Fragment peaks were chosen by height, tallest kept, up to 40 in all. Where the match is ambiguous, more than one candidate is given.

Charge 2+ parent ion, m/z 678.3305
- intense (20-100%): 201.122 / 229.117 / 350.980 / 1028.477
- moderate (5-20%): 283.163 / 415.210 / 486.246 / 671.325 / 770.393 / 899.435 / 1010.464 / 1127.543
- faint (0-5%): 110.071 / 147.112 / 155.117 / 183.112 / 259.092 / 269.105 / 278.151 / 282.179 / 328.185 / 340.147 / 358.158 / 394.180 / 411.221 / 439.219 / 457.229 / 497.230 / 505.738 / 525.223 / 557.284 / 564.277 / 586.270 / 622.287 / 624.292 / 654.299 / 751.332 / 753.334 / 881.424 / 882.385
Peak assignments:
mz,ion
147.112,y1
278.151,y2
415.210,y3
486.246,y4
557.284,y5
671.325,y6
770.393,y7
899.435,y8
1028.477,y9
1127.543,y10
564.277,y10²⁺
229.117,b2
328.185,b3
457.229,b4
586.270,b5
654.299,y6-NH3
881.424,y8-H2O
1010.464,y9-H2O
505.738,y9-H2O²⁺
439.219,b4-H2O
201.122,a2
259.092,internal EE
269.105,internal HM
340.147,internal VEE-H2O
358.158,internal VEE
394.180,internal NAAH
110.071,imm. H
Call: N(+0.98)LVEEVNAAHMK - confident
PTMs: deamidation on N1 | Molecular formula: C57H94N16O20S | Error: -6.4 ppm | Protein match: P2X purinoceptor 1 (P2RX1, P51575) | Position in protein: 204-215 | Species: Homo sapiens | Residues whose order the peaks leave open: N1-L2

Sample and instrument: organism=Homo sapiens. Enzyme used for proteolysis: trypsin. The fragments were produced by HCD.